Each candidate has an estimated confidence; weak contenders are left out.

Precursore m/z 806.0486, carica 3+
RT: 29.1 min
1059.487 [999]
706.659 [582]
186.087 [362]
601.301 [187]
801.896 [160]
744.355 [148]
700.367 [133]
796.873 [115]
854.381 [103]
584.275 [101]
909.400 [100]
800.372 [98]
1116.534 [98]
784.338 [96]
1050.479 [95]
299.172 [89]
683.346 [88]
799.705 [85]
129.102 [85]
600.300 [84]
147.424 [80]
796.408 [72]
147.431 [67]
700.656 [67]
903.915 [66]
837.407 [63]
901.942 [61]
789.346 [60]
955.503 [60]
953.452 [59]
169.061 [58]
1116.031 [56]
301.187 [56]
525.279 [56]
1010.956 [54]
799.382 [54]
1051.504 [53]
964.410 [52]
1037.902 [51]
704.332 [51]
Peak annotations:
m/z 1059.49: y19++
m/z 706.66: y19+++
m/z 186.09: b2
m/z 744.36: y20+++
m/z 854.38: y15++
m/z 800.37: precursor-NH3+++
m/z 1116.53: y20++ isotope
m/z 1050.48: y19-H2O++
m/z 299.17: b3
m/z 129.10: y1-H2O
m/z 903.92: y16++
m/z 953.45: y17++
m/z 169.06: b2-NH3
m/z 1116.03: y20++
m/z 301.19: y3
m/z 525.28: y5
m/z 1010.96: y18++
Hits:
  GQIPDVVVGDHIDRDC(+57.02)DSHPGK: very likely, 90%
Molecular formula: C100H158N32O36S; Calculated monoisotopic mass: 2415.1237 Da; Precursor error: +0.1 ppm; Cleavages seen: 8 of 21; Precursor neutral mass: 2415.124 Da; Order not shown by the fragments: G1-Q2, V8-D17, S18-H19, P20-K22

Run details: Dissociation method: HCD. The peptides are synthetic standards.